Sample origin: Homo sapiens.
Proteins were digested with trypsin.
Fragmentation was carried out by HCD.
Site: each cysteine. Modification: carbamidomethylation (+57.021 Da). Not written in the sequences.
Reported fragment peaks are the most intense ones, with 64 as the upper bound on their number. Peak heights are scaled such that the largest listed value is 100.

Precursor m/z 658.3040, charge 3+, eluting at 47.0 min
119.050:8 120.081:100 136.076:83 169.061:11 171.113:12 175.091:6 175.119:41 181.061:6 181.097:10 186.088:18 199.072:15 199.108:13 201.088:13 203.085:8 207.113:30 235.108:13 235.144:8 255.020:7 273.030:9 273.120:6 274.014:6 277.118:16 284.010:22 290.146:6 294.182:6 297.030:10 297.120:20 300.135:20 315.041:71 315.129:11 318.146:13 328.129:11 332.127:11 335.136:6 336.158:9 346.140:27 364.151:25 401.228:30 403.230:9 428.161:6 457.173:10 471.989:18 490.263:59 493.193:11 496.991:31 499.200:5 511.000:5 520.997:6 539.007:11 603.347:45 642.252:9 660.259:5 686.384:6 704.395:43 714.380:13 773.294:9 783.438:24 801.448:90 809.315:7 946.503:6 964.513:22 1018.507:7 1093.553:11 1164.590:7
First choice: [+42.0106]-SSFEGQMAEYPTISIDR (very strong, 99%)
Formula: C85H129N21O31S | Precursor error: +0.9 ppm | Share of listed intensity explained: 72% | Neutral mass: 1971.890 Da
Annotation: 175.119: y1; 290.146: y2; 403.230: y3; 490.263: y4; 603.347: y5; 704.395: y6; 801.448: y7; 401.228: y7++; 964.513: y8; 1093.553: y9; 1164.590: y10; 364.151: b3; 493.193: b4; 809.315: b7; 273.120: y2-NH3; 686.384: y6-H2O; 783.438: y7-H2O; 946.503: y8-H2O; 199.072: b2-H2O; 346.140: b3-H2O; 660.259: b6-H2O; 336.158: a3; 171.113: PT-CO internal; 175.091: MA-CO internal; 181.097: PT-H2O internal; 186.088: GQ internal; 199.108: PT internal; 201.088: AE internal; 203.085: MA internal; 207.113: SF-CO internal; 235.108: SF internal; 277.118: FE internal; 297.120: EGQ-H2O internal; 315.129: EGQ internal; 332.127: MAE internal; 120.081: Imm-F; 136.076: Imm-Y